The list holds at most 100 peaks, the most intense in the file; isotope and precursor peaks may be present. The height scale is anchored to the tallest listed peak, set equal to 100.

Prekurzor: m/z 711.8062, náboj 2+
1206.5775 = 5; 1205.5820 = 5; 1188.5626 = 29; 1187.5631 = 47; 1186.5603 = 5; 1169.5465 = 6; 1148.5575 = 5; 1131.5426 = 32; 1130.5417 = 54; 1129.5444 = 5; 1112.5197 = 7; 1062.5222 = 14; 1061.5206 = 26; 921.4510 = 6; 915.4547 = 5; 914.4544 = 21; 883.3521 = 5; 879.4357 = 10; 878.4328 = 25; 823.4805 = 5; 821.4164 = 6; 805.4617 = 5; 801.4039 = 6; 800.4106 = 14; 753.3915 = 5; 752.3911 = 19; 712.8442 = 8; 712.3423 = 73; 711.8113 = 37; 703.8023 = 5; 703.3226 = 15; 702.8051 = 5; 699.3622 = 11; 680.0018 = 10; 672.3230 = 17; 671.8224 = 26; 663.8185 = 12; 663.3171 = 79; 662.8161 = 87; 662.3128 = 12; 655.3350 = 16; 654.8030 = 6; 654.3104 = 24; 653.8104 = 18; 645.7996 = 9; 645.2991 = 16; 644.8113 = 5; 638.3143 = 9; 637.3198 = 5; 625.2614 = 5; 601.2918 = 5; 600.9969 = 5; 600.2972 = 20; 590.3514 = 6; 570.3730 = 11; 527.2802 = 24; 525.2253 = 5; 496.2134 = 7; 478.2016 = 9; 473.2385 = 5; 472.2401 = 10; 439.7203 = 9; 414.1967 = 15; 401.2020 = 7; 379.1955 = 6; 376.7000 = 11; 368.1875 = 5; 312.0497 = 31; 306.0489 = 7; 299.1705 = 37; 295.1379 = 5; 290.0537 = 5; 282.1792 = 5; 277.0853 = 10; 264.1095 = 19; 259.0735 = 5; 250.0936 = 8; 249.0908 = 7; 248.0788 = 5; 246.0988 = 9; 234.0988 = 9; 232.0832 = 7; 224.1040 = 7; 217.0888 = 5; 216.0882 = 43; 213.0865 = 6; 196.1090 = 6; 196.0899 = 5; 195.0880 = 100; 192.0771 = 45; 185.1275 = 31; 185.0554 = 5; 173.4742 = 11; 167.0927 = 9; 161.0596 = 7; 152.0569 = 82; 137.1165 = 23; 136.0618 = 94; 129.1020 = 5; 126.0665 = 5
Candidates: {"HGS[+79.9663]FNTVQASER[+10.0083]": "near certain, 99%"}
Modified residues: phosphorylation on S3 and a heavy SILAC label on R12; Formula: C49[13C]6H86N15[15N]4O23P; Precursor mass error: +1.0 ppm; Matched intensity: 43%; From protein: Transcription factor E2F7 (E2F7, Q96AV8); Protein positions: 408-419; Organism: Homo sapiens; Precursor neutral mass: 1421.598 Da
Peak labels: 167.0927 a_2; 185.1275 y_1; 195.0880 b_2; 196.0899 b_2 M+1; 264.1095 b_3-H3PO4; 299.1705 VQA internal; 401.2020 y_3; 472.2401 y_4; 473.2385 y_4 M+1; 525.2253 b_5-H3PO4; 600.2972 y_5; 601.2918 y_5 M+1; 662.8161 p-H3PO4++; 663.3171 p-H3PO4++ M+1; 663.8185 p-H3PO4++ M+2; 699.3622 y_6; 702.8051 p-H2O++; 711.8113 p++; 800.4106 y_7; 801.4039 y_7 M+1; 914.4544 y_8; 915.4547 y_8 M+1; 1061.5206 y_9; 1062.5222 y_9 M+1; 1130.5417 y_10-H3PO4; 1131.5426 y_10-H3PO4 M+1; 1187.5631 y_11-H3PO4; 1188.5626 y_11-H3PO4 M+1

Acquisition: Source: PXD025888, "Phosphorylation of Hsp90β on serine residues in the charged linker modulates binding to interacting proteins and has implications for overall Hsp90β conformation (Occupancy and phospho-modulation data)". Source organism: Homo sapiens. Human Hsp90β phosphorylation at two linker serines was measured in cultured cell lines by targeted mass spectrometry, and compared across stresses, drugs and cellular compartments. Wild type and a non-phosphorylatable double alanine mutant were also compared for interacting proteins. Instrument for these spectra: Orbitrap Fusion.